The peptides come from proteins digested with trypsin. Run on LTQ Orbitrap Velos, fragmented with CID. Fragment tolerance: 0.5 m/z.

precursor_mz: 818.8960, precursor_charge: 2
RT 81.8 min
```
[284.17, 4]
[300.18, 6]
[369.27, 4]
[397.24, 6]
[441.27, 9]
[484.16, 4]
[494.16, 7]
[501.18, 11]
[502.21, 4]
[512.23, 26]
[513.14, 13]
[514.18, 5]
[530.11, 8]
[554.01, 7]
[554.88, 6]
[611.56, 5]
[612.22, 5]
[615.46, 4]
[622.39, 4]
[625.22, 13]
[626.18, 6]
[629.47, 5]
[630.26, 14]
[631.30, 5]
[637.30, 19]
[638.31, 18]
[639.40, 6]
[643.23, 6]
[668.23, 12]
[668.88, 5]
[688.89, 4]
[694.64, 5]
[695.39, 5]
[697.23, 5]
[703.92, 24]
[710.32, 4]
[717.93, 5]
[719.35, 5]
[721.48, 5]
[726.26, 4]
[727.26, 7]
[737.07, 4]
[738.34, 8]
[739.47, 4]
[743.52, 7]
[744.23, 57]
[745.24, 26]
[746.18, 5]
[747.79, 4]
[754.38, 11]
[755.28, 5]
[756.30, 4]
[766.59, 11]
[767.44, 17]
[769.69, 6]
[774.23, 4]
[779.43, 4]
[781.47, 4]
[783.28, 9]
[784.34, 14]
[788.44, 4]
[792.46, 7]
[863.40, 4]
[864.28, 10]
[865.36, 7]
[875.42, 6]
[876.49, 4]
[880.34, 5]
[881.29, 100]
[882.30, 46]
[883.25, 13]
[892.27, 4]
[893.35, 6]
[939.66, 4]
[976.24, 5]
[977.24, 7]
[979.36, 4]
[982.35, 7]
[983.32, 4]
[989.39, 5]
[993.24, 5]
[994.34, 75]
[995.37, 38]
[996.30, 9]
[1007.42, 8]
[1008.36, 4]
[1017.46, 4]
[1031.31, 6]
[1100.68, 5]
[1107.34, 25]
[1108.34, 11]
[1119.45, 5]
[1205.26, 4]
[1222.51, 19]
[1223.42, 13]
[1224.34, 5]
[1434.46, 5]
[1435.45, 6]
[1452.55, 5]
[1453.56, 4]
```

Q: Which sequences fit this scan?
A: ETALDILHNENSDR(+10) - firm, 99%

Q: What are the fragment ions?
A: 300.18 (y2+), 441.27 (y7++), 484.16 (y4-NH3+), 501.18 (y4+), 512.23 (b5-H2O+), 530.11 (b5+), 625.22 (b6-H2O+), 626.18 (b6-H2O+ iso1), 630.26 (y5+), 631.30 (y5+ iso1), 643.23 (b6+), 668.23 (y11++), 703.92 (y12++), 726.26 (y6-H2O+), 727.26 (y6-NH3+), 738.34 (b7-H2O+), 739.47 (b7-H2O+ iso1), 744.23 (y6+), 745.24 (y6+ iso1), 754.38 (y13++), 864.28 (y7-NH3+), 875.42 (b8-H2O+), 876.49 (b8-H2O+ iso1), 881.29 (y7+), 882.30 (y7+ iso1), 893.35 (b8+), 989.39 (b9-H2O+), 994.34 (y8+), 995.37 (y8+ iso1), 1007.42 (b9+), 1008.36 (b9+ iso1), 1107.34 (y9+), 1108.34 (y9+ iso1), 1119.45 (b10-NH3+), 1222.51 (y10+), 1223.42 (y10+ iso1), 1452.55 (b13+), 1453.56 (b13+ iso1)

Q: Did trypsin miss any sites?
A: No missed cleavages.

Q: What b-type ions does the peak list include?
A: b5, b6, b8, b9 and b13.

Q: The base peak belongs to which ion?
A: The peak at m/z 881.29 belongs to y7+, i.e. the last 7 residues (HNENSDR), charge 1+.